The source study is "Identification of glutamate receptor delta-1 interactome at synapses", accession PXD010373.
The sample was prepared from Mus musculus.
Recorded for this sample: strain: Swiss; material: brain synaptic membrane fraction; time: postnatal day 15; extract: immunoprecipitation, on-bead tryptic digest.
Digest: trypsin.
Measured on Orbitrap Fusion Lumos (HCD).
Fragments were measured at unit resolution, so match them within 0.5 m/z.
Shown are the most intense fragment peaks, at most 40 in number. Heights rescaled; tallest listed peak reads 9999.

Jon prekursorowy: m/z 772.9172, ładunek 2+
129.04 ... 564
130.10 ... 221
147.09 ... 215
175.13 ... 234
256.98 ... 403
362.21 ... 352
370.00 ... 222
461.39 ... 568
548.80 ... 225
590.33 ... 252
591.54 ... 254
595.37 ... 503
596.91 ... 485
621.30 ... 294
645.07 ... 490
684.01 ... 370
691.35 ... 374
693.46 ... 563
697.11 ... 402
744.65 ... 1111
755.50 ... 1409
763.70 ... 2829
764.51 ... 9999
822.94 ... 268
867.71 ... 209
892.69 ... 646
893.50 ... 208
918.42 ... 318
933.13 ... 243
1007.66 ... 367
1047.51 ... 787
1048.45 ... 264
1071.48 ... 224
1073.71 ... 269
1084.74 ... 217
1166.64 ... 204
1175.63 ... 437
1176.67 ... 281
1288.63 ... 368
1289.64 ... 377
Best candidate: QQLKESQLEVNTK (confidence 99%)
Modified residues: none
Calculated monoisotopic mass: 1543.8206 Da
Error: -0.5 ppm
Bond coverage: 8 of 12
Protein: Leucine zipper putative tumor suppressor 1 (Lzts1, P60853)
Species: Mus musculus
Neutral mass: 1543.820 Da
Ion assignments: 129.04 is y1-H2O, 147.09 is y1, 256.98 is b2, 362.21 is y3, 461.39 is y4, 590.33 is y5, 645.07 is y11^2+, 763.70 is p-H2O^2+, 918.42 is y8, 1047.51 is y9, 1048.45 is y9 M+1, 1166.64 is b10-NH3, 1175.63 is y10, 1176.67 is y10 M+1, 1288.63 is y11